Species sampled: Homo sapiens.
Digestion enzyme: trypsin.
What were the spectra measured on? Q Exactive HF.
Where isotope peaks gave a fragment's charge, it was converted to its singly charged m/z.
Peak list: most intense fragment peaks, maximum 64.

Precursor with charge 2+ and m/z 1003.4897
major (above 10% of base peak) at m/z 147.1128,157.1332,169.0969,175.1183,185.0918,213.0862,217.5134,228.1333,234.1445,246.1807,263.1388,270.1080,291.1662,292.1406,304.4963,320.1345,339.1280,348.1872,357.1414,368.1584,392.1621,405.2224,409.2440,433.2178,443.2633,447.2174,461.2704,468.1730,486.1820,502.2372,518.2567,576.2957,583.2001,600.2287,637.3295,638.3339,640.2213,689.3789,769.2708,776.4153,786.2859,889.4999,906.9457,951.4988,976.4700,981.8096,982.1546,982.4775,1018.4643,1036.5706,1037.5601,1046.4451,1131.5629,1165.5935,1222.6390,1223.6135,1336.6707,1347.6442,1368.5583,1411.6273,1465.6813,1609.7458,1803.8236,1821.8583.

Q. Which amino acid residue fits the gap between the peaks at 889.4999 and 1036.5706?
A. The gap equals 147.0707 and corresponds to phenylalanine (F), which has a residue mass of 147.0684.

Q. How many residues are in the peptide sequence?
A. The peptide has 20 residues.

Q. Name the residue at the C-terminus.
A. The residue is lysine (K).

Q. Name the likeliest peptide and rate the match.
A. {"AIPDGSENGEFLSLDLGGSK": 0.99}

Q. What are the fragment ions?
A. 147.1128 -> y1, 234.1445 -> y2, 291.1662 -> y3, 348.1872 -> y4, 461.2704 -> y5, 576.2957 -> y6, 689.3789 -> y7, 776.4153 -> y8, 889.4999 -> y9, 1036.5706 -> y10, 1165.5935 -> y11, 1222.6390 -> y12, 1336.6707 -> y13, 1609.7458 -> y16, 1821.8583 -> y18, 443.2633 -> y5-H2O, 1803.8236 -> y18-H2O, 157.1332 -> a2, 185.0918 -> internal-PD-CO, 213.0862 -> internal-PD, 228.1333 -> internal-LGG, 270.1080 -> internal-PDG, 357.1414 -> internal-PDGS, 486.1820 -> internal-PDGSE, 600.2287 -> internal-PDGSEN

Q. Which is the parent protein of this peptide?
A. Hexokinase HKDC1 (HKDC1, Q2TB90), residues 70 to 89.